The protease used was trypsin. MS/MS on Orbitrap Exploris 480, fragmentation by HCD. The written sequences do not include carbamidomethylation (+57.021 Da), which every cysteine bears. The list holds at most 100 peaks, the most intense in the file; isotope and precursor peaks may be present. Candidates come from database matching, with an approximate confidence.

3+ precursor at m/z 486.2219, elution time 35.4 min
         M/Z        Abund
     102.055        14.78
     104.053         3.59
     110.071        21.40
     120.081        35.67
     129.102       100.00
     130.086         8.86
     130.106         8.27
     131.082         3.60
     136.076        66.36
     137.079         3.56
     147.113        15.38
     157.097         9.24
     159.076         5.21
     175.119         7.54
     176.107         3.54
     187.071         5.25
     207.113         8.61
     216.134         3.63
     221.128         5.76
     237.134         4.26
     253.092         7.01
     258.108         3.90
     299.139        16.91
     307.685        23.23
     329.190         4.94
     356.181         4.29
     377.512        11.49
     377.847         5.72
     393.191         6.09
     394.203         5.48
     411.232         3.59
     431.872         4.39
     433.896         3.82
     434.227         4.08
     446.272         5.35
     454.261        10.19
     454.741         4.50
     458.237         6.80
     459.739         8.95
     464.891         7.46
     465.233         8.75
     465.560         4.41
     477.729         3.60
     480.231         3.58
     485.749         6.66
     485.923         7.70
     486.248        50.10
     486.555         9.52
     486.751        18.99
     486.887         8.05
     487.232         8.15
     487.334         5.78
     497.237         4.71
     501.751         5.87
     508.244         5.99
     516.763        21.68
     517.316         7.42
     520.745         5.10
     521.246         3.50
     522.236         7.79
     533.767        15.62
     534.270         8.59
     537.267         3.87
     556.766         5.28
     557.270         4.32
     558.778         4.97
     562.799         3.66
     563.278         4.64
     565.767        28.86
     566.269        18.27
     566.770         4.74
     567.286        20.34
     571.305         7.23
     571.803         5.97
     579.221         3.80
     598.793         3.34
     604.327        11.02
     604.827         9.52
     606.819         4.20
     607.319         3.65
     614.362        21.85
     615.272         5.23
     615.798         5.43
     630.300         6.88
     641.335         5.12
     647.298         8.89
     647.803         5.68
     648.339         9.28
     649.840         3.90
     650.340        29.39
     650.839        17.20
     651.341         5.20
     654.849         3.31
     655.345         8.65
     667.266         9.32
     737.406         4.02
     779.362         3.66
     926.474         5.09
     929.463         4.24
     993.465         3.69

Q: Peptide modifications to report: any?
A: Yes: oxidation on M10.

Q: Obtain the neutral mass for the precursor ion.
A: First m/z − 1.00728, then × 3: 1455.644 Da.

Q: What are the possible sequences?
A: YYHDVEKEAM[Oxidation]R
Probability: 99%
Runners-up: none in contention

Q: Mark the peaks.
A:
* 175.119 = y1
* 393.191 = y3
* 522.236 = y4
* 650.340 = y5
* 779.362 = y6
* 993.465 = y8
* 497.237 = y8^2
* 565.767 = y9^2
* 377.512 = y9^3
* 647.298 = y10^2
* 579.221 = b4
* 458.237 = y4-64
* 929.463 = y8-64
* 533.767 = y9-64^2
* 556.766 = y9-18^2
* 299.139 = a2
* 464.891 = prec-64^3
* 102.055 = E immonium
* 104.053 = M immonium
* 110.071 = H immonium
* 136.076 = Y immonium
* 137.079 = Y immonium 13C
* 377.847 = y9^3 13C
* 534.270 = y9-64^2 13C
* 557.270 = y9-18^2 13C
* 566.269 = y9^2 13C
* 566.770 = y9^2 13C2
* 647.803 = y10^2 13C
* 651.341 = y5 13C